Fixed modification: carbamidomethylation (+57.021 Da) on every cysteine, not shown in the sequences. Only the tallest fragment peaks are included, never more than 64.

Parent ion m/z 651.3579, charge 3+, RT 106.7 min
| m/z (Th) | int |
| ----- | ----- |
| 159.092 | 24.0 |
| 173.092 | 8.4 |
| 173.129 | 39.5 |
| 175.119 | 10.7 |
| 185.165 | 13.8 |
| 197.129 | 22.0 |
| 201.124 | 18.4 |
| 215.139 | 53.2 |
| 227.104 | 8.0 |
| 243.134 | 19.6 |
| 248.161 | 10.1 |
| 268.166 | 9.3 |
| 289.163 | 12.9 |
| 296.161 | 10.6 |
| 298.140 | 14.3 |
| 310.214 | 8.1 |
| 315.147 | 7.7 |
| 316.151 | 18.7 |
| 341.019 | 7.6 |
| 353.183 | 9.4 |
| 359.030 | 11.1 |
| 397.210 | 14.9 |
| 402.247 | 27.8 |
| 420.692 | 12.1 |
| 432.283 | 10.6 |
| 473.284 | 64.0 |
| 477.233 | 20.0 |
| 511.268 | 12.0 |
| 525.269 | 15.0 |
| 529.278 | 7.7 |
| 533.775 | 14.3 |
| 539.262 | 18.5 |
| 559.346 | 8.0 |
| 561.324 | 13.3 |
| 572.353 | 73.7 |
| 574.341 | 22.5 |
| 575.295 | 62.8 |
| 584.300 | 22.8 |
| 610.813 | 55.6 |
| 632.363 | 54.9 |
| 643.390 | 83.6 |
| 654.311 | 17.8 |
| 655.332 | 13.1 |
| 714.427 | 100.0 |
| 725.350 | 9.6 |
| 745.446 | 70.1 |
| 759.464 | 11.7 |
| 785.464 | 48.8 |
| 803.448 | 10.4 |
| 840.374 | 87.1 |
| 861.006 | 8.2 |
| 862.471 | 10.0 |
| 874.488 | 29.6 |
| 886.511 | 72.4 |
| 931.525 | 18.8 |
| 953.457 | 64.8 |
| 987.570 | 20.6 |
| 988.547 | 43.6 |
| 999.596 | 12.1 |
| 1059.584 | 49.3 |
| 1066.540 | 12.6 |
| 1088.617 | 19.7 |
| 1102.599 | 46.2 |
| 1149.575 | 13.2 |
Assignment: PEAVQEADLLTAAAVALNR - probable, 90%
Elemental formula: C84H142N24O29 | Monoisotopic mass: 1951.0375 Da | Mass error: +7.4 ppm | Intensity explained: 49% | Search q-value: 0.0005 | Neutral mass: 1951.052 Da | Order taken from the database: P1-E2
Ions assigned: 173.092 int(TA) | 175.119 y1 | 197.129 int(LT-H2O) | 215.139 int(LT) | 227.104 b2 | 289.163 y2 | 298.140 b3 | 397.210 b4 | 402.247 y3 | 473.284 y4 | 525.269 b5 | 572.353 y5 | 643.390 y6 | 654.311 b6 | 714.427 y7 | 725.350 b7 | 785.464 y8 | 840.374 b8 | 886.511 y9 | 953.457 b9 | 999.596 y10 | 1066.540 b10 | 1149.575 b11-H2O

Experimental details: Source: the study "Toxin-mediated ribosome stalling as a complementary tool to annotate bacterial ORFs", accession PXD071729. Sample: Mycobacterium tuberculosis H37Rv. The digesting enzyme was trypsin. Data were collected on Orbitrap Eclipse.